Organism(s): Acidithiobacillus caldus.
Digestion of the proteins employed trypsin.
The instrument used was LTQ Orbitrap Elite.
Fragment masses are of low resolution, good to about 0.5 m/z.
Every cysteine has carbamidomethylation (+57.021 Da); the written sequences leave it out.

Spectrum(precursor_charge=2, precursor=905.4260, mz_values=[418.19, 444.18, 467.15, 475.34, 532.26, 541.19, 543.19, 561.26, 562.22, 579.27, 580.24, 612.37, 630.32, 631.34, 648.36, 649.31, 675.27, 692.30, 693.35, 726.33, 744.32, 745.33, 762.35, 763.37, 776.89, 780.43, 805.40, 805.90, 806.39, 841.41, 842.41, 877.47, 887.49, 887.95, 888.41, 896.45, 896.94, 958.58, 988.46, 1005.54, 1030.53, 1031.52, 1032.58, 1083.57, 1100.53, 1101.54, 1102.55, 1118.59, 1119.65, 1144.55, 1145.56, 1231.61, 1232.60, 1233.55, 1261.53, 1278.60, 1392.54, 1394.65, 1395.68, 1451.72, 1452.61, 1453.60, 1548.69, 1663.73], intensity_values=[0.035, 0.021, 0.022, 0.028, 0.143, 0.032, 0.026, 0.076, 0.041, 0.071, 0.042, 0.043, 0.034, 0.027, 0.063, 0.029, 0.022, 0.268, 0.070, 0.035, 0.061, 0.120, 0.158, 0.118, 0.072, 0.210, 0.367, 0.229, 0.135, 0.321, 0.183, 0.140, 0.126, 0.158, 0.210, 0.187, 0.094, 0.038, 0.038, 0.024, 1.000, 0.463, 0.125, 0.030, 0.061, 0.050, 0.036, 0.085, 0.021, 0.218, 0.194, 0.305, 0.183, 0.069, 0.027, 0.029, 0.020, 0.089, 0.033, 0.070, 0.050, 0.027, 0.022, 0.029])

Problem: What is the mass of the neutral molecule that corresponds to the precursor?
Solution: 1808.837 Da, i.e. (m/z − 1.00728) × 2.

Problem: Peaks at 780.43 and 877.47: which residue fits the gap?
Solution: The spacing comes out at 97.04. That corresponds to proline (P), residue mass 97.05.

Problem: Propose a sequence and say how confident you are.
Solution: VTGTGYSNPQLCGGGVDK [firm]

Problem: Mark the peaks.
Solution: 418.19 y4; 467.15 y9^2; 475.34 y5; 532.26 y6; 561.26 b6-H2O; 579.27 b6; 648.36 b7-H2O; 675.27 y7-NH3; 692.30 y7; 693.35 y7 13C; 726.33 y14^2; 762.35 b8-H2O; 776.89 y15^2; 780.43 b8; 805.40 y8; 877.47 b9; 896.45 parent-H2O^2; 988.46 b10-NH3; 1005.54 b10; 1030.53 y10; 1031.52 y10 13C; 1100.53 b11-H2O; 1118.59 b11; 1119.65 b11 13C; 1144.55 y11; 1145.56 y11 13C; 1231.61 y12; 1232.60 y12 13C; 1261.53 b12-NH3; 1278.60 b12; 1392.54 b14; 1394.65 y13; 1395.68 y13 13C; 1451.72 y14; 1452.61 y14 13C; 1548.69 b16; 1663.73 b17